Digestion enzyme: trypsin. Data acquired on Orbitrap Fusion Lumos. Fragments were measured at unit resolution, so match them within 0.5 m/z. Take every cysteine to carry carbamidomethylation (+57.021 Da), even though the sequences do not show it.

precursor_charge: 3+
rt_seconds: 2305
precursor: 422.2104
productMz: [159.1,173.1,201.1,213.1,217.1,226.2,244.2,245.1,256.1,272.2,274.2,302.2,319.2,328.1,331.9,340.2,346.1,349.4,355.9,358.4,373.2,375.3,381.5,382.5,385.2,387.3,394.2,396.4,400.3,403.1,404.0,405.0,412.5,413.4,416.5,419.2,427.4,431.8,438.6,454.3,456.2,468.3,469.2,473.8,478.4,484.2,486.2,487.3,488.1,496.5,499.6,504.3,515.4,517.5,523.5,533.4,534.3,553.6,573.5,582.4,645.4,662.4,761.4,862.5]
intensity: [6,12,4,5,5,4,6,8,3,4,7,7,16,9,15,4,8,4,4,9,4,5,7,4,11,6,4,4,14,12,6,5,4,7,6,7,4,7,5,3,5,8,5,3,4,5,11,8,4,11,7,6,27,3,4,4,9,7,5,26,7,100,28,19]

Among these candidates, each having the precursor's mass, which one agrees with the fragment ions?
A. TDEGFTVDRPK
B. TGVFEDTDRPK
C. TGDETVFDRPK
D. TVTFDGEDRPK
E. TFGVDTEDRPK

Answer: C

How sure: very strong
Peak annotations:
  159.1 b2
  226.2 y2-H2O
  244.2 y2
  274.2 b3
  331.9 y5²⁺
  385.2 b4-H2O
  400.3 y3
  403.1 b4
  431.8 y7²⁺
  486.2 b5-H2O
  496.5 y8²⁺
  504.3 b5
  515.4 y4
  582.4 y10²⁺
  662.4 y5
  761.4 y6
  862.5 y7